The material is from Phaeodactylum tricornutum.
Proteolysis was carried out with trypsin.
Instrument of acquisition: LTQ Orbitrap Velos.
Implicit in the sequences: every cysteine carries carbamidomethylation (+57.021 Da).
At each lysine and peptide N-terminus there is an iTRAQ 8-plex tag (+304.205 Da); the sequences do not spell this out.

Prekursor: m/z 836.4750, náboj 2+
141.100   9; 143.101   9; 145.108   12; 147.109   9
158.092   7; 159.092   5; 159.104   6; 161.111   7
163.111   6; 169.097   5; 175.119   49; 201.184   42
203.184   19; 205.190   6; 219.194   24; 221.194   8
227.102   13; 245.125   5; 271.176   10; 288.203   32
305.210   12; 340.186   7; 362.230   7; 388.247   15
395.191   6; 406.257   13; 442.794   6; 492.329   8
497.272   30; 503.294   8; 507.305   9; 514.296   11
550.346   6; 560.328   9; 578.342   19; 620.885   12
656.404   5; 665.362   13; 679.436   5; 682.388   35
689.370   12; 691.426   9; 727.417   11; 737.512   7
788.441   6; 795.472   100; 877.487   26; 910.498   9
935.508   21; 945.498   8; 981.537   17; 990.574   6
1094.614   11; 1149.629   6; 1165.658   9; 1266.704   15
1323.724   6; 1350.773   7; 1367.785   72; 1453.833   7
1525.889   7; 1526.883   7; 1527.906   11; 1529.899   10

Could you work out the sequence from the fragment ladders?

Precursor: m/z 836.4750; charge: 2+; neutral mass: 1670.935 Da.

y-ion series, C-terminus onward, starting at 19.018 (water plus a proton):
y1 175.119: +156.101 = R
y2 288.203: +113.084 = L/I
y4 514.296: +226.093 = a gap, perhaps E + P
y6 682.388: +168.092 = a gap, perhaps A + P
y7 795.472: +113.084 = L/I
y8 910.498: +115.026 = D
y9 981.537: +71.039 = A
y10 1094.614: +113.077 = L/I
y11 1165.658: +71.044 = A
y12 1266.704: +101.046 = T
Last y -> MH+ (whole peptide): 405.24 = T with the terminal +304.21

b ions: N-terminus first, starting mass one proton (1.007):
b1 406.257: +405.250 = T with the terminal +304.21
b2 507.305: +101.048 = T
b3 578.342: +71.037 = A
b4 691.426: +113.084 = L/I
b? 877.487: +186.061 = a gap, perhaps W, or A + D, or E + G
b? 990.574: +113.087 = L/I

Combined: TTALADL[168.092 Da][226.093 Da]LR. These steps give only the mass of each gap. Any L could be I.

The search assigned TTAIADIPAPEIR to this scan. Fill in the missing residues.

168.092 = PA (calculated 168.090)
226.093 = PE (calculated 226.095)
Calculated mass 1670.951 Da; observed 1670.935 Da.

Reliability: firm
What each peak is:
175.119,y1
288.203,y2
514.296,y4
682.388,y6
795.472,y7
910.498,y8
981.537,y9
1094.614,y10
1165.658,y11
1266.704,y12
406.257,b1
507.305,b2
578.342,b3
691.426,b4
877.487,b6
990.574,b7
158.092,y1-NH3
271.176,y2-NH3
497.272,y4-NH3
665.362,y6-NH3
560.328,b3-H2O
550.346,a3
169.097,internal-PA
227.102,internal-PE
340.186,internal-PEI
395.191,internal-PAPE
305.210,whole tag